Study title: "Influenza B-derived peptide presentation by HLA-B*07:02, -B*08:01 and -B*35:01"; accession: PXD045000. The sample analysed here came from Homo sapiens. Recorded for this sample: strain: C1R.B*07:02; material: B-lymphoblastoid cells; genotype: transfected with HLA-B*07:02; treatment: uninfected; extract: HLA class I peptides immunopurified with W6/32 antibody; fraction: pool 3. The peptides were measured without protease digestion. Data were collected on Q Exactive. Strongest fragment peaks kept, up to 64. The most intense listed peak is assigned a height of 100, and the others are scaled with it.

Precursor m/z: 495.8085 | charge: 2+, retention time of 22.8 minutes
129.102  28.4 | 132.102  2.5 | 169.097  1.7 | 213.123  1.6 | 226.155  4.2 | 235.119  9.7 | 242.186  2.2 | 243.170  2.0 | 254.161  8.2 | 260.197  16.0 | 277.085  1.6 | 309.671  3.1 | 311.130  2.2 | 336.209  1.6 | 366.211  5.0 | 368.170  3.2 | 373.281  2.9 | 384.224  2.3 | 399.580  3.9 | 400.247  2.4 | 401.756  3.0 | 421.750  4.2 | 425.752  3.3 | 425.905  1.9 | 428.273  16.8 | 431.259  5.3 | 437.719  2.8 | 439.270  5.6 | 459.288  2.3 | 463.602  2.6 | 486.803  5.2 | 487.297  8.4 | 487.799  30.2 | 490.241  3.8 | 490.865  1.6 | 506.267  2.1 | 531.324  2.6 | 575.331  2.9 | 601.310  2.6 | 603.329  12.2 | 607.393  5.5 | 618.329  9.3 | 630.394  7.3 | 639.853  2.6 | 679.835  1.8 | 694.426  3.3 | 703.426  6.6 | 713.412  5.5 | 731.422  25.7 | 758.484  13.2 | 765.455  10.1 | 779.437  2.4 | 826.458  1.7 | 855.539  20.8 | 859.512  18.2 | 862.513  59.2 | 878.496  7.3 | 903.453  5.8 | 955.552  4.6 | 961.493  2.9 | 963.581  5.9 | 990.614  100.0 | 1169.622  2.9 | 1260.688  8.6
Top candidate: KPASPHIKI
Confidence: 99%
Other candidates: n/a
Formula: C46H79N13O11; Calculated mass: 989.6022 Da; Mass error: +0.2 ppm; Explained intensity: 58%; Backbone bonds with an ion: 7 of 8; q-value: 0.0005; Source protein: ATP-binding cassette sub-family C member 5 (ABCC5, O15440); Protein's organism: Homo sapiens; Precursor neutral mass: 989.602 Da
Identified fragments:
132.102	y1
226.155	b2
242.186	y2-H2O
243.170	y2-NH3
260.197	y2
309.671	b6(2+)
366.211	b7(2+)
373.281	y3
384.224	b4
421.750	b8-NH3(2+)
486.803	precursor-H2O(2+)
487.297	precursor-NH3(2+)
490.241	PASPH internal
601.310	b6-NH3
603.329	PASPHI internal
607.393	y5
618.329	b6
694.426	y6
703.426	a7
713.412	b7-H2O
731.422	b7
765.455	y7
859.512	b8
862.513	y8
990.614	precursor
Another precursor seems to contribute: HPKVGRVSI/2 at m/z 496.80, with b2 235.119, y5 531.324, y6 630.394, y7 758.484, y8 855.539